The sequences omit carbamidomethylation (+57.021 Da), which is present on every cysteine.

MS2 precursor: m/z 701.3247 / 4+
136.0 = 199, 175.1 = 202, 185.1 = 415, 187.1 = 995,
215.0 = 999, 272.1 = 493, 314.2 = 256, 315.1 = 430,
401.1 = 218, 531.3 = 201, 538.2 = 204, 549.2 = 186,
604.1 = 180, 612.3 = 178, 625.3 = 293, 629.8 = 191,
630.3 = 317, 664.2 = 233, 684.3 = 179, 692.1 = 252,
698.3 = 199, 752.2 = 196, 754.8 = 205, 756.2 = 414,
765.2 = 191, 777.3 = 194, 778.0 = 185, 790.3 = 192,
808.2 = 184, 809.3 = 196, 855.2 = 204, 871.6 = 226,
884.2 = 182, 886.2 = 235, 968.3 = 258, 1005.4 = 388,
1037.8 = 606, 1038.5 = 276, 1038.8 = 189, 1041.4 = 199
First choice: TLVLSTDPAHSLADSFDM[+15.9949]EMSHEPR
Certainty: fairly confident, 90%
Lower-ranked matches: TLVLSTDPAHSLADSFDMEM[+15.9949]SHEPR, doubtful, 5%
The peaks do not settle the modification site.
Modifications: oxidation on M18 | Elemental formula: C118H184N32O43S2 | Calculated monoisotopic mass: 2801.2636 Da | Mass error: +2.2 ppm | Matched intensity: 42% | Backbone bonds with an ion: 11 of 24 | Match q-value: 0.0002 | From protein: arsenite-transporting ATPase (Tery_0013, Q11AD6) | Location: 32-56 | Precursor neutral mass: 2801.270 Da
Matched peaks for the first candidate: 175.1 (y_1), 272.1 (y_2), 401.1 (y_3), 538.2 (y_4), 625.3 (y_5), 756.2 (y_6), 884.2 (y_15²⁺), 215.0 (b_2), 314.2 (b_3), 754.8 (b_15²⁺), 886.2 (b_17²⁺), 809.3 (b_8-H2O), 187.1 (a_2)

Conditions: Sampled organism(s): Trichodesmium erythraeum IMS101. Sample details: strain: IMS101. Enzyme: trypsin. Measurements were performed with Orbitrap Fusion as the instrument. Fragment masses are of low resolution, good to about 0.5 m/z.